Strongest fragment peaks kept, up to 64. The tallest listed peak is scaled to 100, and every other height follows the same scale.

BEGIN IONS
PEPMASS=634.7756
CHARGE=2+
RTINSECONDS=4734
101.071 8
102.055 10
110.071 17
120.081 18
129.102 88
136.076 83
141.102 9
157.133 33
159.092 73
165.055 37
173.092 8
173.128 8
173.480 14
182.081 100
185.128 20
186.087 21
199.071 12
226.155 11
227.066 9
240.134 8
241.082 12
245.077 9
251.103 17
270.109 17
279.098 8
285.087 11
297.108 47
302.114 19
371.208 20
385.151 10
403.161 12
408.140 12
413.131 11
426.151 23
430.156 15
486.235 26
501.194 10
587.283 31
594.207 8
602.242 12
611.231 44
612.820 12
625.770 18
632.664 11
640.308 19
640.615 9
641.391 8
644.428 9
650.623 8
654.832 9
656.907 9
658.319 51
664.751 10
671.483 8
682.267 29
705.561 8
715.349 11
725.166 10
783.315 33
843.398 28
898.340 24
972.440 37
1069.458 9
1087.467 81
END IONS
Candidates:
1. ALWDTAGQEDY (near certain)
Mods: none
Precursor mass error: +0.7 ppm
Matched intensity: 69%
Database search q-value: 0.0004
Residues whose order the peaks leave open: A1-L2, G7-Q8
Peak labels: 101.071 = immonium Q; 102.055 = immonium E; 136.076 = immonium Y; 157.133 = a2; 159.092 = immonium W; 173.092 = int. TA; 182.081 = y1; 185.128 = b2; 186.087 = int. GQ; 227.066 = int. ED-H2O; 245.077 = int. ED; 279.098 = y2-H2O; 297.108 = y2; 302.114 = int. WD; 371.208 = b3; 385.151 = int. WDT-H2O; 403.161 = int. WDT; 408.140 = y3-H2O; 426.151 = y3; 430.156 = int. GQED; 486.235 = b4; 587.283 = b5; 594.207 = y5-NH3; 611.231 = y5; 625.770 = prec-H2O^2; 640.308 = b6-H2O; 658.319 = b6; 682.267 = y6; 783.315 = y7; 843.398 = b8; 898.340 = y8; 972.440 = b9; 1069.458 = b10-H2O; 1087.467 = b10

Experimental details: Species sampled: Homo sapiens. Measurement was carried out with no protease digestion. Instrument: Orbitrap Fusion; fragmentation: HCD.